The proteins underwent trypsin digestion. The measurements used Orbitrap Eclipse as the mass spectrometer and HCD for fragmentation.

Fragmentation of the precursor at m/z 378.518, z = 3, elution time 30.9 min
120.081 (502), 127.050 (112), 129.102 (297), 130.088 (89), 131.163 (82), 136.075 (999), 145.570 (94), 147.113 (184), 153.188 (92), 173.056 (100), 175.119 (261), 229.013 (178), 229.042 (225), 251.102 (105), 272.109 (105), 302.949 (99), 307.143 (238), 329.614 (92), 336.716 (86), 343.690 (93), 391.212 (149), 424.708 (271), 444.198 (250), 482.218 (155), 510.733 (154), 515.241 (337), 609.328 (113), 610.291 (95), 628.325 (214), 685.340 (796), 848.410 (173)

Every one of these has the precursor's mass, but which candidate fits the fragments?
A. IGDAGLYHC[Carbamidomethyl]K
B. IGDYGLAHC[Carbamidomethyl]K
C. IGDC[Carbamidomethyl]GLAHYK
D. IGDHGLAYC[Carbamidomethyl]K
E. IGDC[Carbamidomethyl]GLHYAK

Answer B: IGDYGLAHC[Carbamidomethyl]K.

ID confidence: 99%
Peak assignments: 129.10: y1-H2O | 130.09: y1-NH3 | 136.08: Y immonium | 147.11: y1 | 173.06: int(GD) | 307.14: y2 | 424.71: y7(2+) | 444.20: y3 | 482.22: y8(2+) | 510.73: y9(2+) | 515.24: y4 | 628.33: y5 | 685.34: y6 | 848.41: y7